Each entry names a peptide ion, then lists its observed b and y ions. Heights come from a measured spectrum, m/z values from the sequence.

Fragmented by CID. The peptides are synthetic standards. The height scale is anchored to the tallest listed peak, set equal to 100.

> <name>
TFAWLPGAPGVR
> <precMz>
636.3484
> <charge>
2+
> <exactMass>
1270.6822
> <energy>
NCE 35
MZ  Relative [%]  annotation
1170.642  0.1  y11+
1097.578  0.5  b11+
1023.573  6.0  y10+
998.509  0.1  b10+
952.536  7.8  y9+
941.488  0.2  b9+
844.435  6.7  b8+
773.398  0.7  b7+
766.457  21.4  y8+
716.377  1.4  b6+
653.373  100.0  y7+
619.324  51.6  b5+
585.825  0.2  y11++
556.320  2.6  y6+
512.290  2.6  y10++
506.240  12.0  b4+
499.299  1.2  y5+
476.772  0.5  y9++
428.262  8.5  y4+
383.732  0.5  y8++
331.209  0.1  y3+
327.190  0.5  y7++
320.160  4.8  b3+
274.187  0.1  y2+
249.123  3.0  b2+
$$$$

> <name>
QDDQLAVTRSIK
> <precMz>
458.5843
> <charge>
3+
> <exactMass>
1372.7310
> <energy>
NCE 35
MZ  Relative [%]  annotation
1015.626  0.1  y9+
871.416  0.3  b8+
774.483  2.2  y7+
770.368  1.6  b7+
703.446  9.2  y6+
671.299  2.8  b6+
623.344  27.0  y11++
614.320  7.1  b11++
604.378  10.6  y5+
600.262  2.6  b5+
565.830  63.7  y10++
557.778  28.0  b10++
514.262  1.0  b9++
508.317  19.0  y9++
503.330  5.8  y4+
487.178  2.2  b4+
444.287  100.0  y8++
387.745  94.9  y7++
359.120  9.2  b3+
352.227  74.4  y6++
347.229  3.7  y3+
302.692  35.4  y5++
260.197  2.5  y2+
252.169  3.0  y4++
244.093  7.3  b2+
174.118  0.1  y3++
147.113  6.0  y1+
$$$$

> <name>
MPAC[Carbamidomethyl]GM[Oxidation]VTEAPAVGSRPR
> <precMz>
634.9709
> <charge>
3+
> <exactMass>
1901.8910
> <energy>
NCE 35
MZ  Relative [%]  annotation
1232.511  0.9  b12+
1161.474  0.2  b11+
1140.612  0.5  y11+
1064.421  3.0  b10+
993.384  7.3  b9+
910.522  1.5  y9+
886.433  100.0  y17++
864.897  3.1  b17++
864.341  3.1  b8+
839.485  17.7  y8+
837.906  97.0  y16++
816.371  8.4  b16++
802.388  69.9  y15++
763.294  5.2  b7+
742.432  1.5  y7+
722.372  73.0  y14++
693.862  6.6  y13++
671.395  3.6  y6+
664.225  4.5  b6+
620.344  14.0  y12++
572.326  7.9  y5+
570.810  32.5  y11++
520.286  16.6  y10++
517.190  3.0  b5+
515.305  3.2  y4+
460.168  8.2  b4+
455.764  37.8  y9++
428.273  0.4  y3+
420.246  12.2  y8++
336.201  1.2  y6++
300.138  14.2  b3+
286.667  1.9  y5++
272.172  4.4  y2+
258.156  1.1  y4++
229.101  4.8  b2+
$$$$

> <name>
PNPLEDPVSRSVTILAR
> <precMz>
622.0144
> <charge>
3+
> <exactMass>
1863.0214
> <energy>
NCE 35
MZ  Relative [%]  annotation
1291.664  0.1  b12+
1198.727  0.1  y11+
1105.564  0.1  b10+
1101.674  0.1  y10+
1002.605  0.1  y9+
949.463  0.2  b9+
915.573  0.2  y8+
883.992  2.5  y16++
862.430  0.4  b8+
845.462  0.9  b16++
826.970  100.0  y15++
809.944  5.9  b15++
778.444  2.7  y14++
763.362  0.5  b7+
759.472  1.6  y7+
753.402  2.9  b14++
721.902  7.5  y13++
672.440  0.4  y6+
666.309  4.3  b6+
657.380  5.5  y12++
646.336  1.5  b12++
599.867  16.7  y11++
573.372  3.3  y5+
553.285  1.0  b10++
501.806  0.9  y9++
472.324  0.5  y4+
458.290  0.6  y8++
422.240  0.7  b4+
380.240  0.2  y7++
359.240  0.7  y3+
336.724  0.2  y6++
309.156  0.3  b3+
287.190  0.1  y5++
246.156  0.2  y2+
212.103  4.0  b2+
180.124  0.1  y3++
175.119  0.1  y1+
$$$$

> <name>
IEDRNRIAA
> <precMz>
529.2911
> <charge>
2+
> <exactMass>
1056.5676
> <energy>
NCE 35
MZ  Relative [%]  annotation
968.527  0.4  b8+
897.490  3.7  b7+
815.448  0.6  y7+
784.406  0.5  b6+
700.421  0.2  y6+
628.305  1.0  b5+
544.320  5.1  y5+
514.262  2.6  b4+
484.767  34.6  b8++
472.749  2.9  y8++
449.249  8.8  b7++
430.277  2.4  y4+
408.228  100.0  y7++
392.707  14.4  b6++
358.161  0.5  b3+
350.714  48.9  y6++
274.176  0.6  y3+
272.664  0.1  y5++
257.635  0.2  b4++
243.134  3.0  b2+
161.092  1.4  y2+
$$$$

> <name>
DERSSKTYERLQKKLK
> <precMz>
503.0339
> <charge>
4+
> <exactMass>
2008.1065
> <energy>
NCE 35
MZ  Relative [%]  annotation
1096.491  0.2  b9+
1042.673  0.5  y8+
947.547  0.7  y15++
913.631  0.5  y7+
875.466  1.6  b14++
811.418  15.6  b13++
804.975  0.3  y13++
804.385  2.0  b7+
761.459  1.9  y12++
757.529  0.6  y6+
747.371  3.2  b12++
717.943  2.4  y11++
703.337  81.5  b6+
683.341  0.7  b11++
653.896  78.2  y10++
644.445  4.8  y5+
626.799  12.3  b10++
621.674  100.0  b15+++
603.372  59.8  y9++
589.020  11.8  y14+++
583.980  71.2  b14+++
575.242  33.8  b5+
548.749  3.6  b9++
541.281  11.9  b13+++
536.986  4.1  y13+++
521.840  25.9  y8++
516.387  8.6  y4+
507.975  3.6  y12+++
488.210  51.0  b4+
484.228  13.1  b8++
478.965  19.1  y11+++
457.319  11.9  y7++
436.266  38.0  y10+++
402.696  20.1  b7++
402.584  20.1  y9+++
401.178  7.1  b3+
388.292  5.2  y3+
352.172  19.9  b6++
348.229  0.9  y8+++
323.154  1.9  b8+++
305.215  2.3  y7+++
268.800  1.8  b7+++
260.197  5.3  y2+
253.181  1.8  y6+++
245.077  5.2  b2+
235.117  1.1  b6+++
215.487  0.8  y5+++
201.093  8.4  b3++
172.800  1.6  y4+++
147.113  2.8  y1+
$$$$

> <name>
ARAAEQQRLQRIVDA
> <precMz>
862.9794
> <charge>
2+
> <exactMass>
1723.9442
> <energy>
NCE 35
MZ  Relative [%]  annotation
1497.813  0.1  y13+
1426.776  0.1  y12+
1226.696  0.2  y10+
1152.623  0.1  b10+
1098.638  0.1  y9+
1024.565  0.1  b9+
970.579  0.1  y8+
911.481  0.1  b8+
827.461  0.4  y14++
818.456  100.0  b14++
814.478  0.4  y7+
755.379  1.0  b7+
749.410  0.4  y13++
711.408  0.2  b12++
701.394  0.1  y6+
678.373  0.1  y11++
654.866  0.4  b11++
627.321  0.1  b6+
613.852  0.1  y10++
573.336  0.2  y5+
549.823  0.1  y9++
499.262  0.8  b5+
456.244  0.1  b8++
370.220  0.1  b4+
299.183  0.1  b3+
$$$$

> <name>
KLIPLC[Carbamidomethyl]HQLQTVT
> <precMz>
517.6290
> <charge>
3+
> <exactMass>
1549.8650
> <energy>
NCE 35
MZ  Relative [%]  annotation
1196.609  0.1  y10+
1103.639  0.1  b9+
990.555  0.1  b8+
862.497  0.1  b7+
826.442  0.1  y7+
725.438  1.4  b6+
716.411  100.0  b12++
711.892  3.6  y12++
689.383  0.6  y6+
666.876  25.9  b11++
655.350  0.9  y11++
616.353  12.6  b10++
598.808  0.9  y10++
565.407  0.8  b5+
561.324  1.3  y5+
552.323  2.8  b9++
550.282  0.3  y9++
495.781  2.7  b8++
493.740  1.6  y8++
452.323  0.5  b4+
448.240  1.2  y4+
431.752  1.4  b7++
413.725  0.5  y7++
363.223  0.4  b6++
355.270  1.0  b3+
320.182  1.0  y3+
283.207  0.1  b5++
242.186  0.5  b2+
219.134  0.6  y2+
$$$$

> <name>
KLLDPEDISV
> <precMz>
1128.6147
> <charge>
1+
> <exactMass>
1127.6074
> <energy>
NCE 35
MZ  Relative [%]  annotation
1011.536  29.7  b9+
1000.520  2.8  y9+
924.504  100.0  b8+
887.436  1.8  y8+
811.420  49.6  b7+
774.352  5.2  y7+
696.393  13.9  b6+
659.325  81.9  y6+
567.350  1.0  b5+
562.272  0.4  y5+
470.297  30.5  b4+
433.229  0.7  y4+
355.270  2.2  b3+
$$$$

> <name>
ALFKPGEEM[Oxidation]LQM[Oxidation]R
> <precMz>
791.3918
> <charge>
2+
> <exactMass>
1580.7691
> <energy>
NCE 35
MZ  Relative [%]  annotation
1407.665  0.6  b12+
1397.655  0.8  y11+
1260.629  0.4  b11+
1250.587  2.7  y10+
1132.571  1.3  b10+
1122.492  100.0  y9+
1025.439  4.3  y8+
1019.487  0.4  b9+
968.418  1.1  y7+
872.451  3.1  b8+
839.375  4.7  y6+
743.409  5.3  b7+
710.332  3.4  y5+
704.336  0.8  b12++
699.331  15.4  y11++
625.797  19.2  y10++
614.366  1.2  b6+
563.297  2.7  y4+
561.750  7.3  y9++
557.345  2.1  b5+
513.223  0.4  y8++
510.247  0.1  b9++
460.292  4.1  b4+
450.213  1.2  y3+
420.191  0.1  y6++
372.208  0.2  b7++
332.197  6.3  b3+
322.154  0.8  y2+
$$$$